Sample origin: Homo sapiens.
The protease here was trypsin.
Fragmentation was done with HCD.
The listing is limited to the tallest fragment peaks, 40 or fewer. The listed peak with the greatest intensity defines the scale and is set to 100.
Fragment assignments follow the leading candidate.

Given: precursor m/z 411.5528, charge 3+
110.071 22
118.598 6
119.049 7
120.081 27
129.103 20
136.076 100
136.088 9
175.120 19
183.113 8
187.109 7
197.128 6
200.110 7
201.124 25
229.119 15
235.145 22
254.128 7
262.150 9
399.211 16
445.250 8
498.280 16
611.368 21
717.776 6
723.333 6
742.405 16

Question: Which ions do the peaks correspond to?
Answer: 110.071 [imm H]; 136.076 [imm Y]; 175.120 [y1]; 200.110 [y3++]; 201.124 [int. DL-CO]; 229.119 [int. DL]; 235.145 [a2]; 262.150 [y2]; 399.211 [y3]; 498.280 [y4]; 611.368 [y5]; 742.405 [y6]

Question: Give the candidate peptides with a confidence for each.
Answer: {"YVDLMLVHSR": "99%"}

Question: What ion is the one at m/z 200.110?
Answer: The peak at m/z 200.110 is the ion y3++, which here means the last 3 residues (HSR), charge 2+.

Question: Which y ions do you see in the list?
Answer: y1, y2, y3, y4, y5 and y6.

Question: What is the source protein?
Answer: N-acetyllactosaminide beta-1,3-N-acetylglucosaminyltransferase 2 (B3GNT2, Q9NY97), residues 369 to 378.

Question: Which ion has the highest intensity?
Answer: m/z 136.076 is assigned as imm Y, that is, the immonium ion of tyrosine.